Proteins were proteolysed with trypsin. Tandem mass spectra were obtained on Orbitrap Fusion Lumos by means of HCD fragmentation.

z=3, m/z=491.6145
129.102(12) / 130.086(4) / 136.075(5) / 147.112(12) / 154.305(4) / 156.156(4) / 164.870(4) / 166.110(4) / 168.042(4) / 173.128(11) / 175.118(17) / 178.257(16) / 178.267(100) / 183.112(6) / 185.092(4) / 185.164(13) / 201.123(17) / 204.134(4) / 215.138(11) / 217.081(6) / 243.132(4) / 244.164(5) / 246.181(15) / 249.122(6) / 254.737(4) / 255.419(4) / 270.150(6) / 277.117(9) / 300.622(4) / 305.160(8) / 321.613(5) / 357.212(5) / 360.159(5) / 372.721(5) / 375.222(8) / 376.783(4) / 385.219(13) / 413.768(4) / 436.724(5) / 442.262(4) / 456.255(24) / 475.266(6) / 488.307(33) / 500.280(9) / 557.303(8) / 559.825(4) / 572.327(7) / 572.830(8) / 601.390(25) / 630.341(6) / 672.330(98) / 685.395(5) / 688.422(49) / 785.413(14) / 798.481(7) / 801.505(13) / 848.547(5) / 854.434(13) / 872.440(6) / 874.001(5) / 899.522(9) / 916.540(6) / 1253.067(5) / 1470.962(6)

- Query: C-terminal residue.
  K (lysine).

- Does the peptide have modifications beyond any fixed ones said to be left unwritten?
  Negative.

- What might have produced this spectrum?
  {"RDLATDLSLIEVK": "confident"}

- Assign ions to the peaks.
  [(129.102, "y1-H2O"), (130.086, "y1-NH3"), (147.112, "y1"), (173.128, "LS-CO internal"), (183.112, "LS-H2O internal"), (201.123, "LS internal"), (215.138, "IE-CO internal"), (217.081, "TD internal"), (243.132, "IE internal"), (246.181, "y2"), (270.150, "b5-H2O++"), (357.212, "y3-H2O"), (375.222, "y3"), (385.219, "b3"), (436.724, "b8++"), (456.255, "b4"), (488.307, "y4"), (557.303, "b5"), (601.390, "y5"), (672.330, "b6"), (688.422, "y6"), (785.413, "b7"), (801.505, "y7"), (854.434, "b8-H2O"), (872.440, "b8"), (916.540, "y8")]

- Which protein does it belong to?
  Microtubule-associated protein (MAP2, A0A8I5R684, Papio anubis), residues 988 to 1000.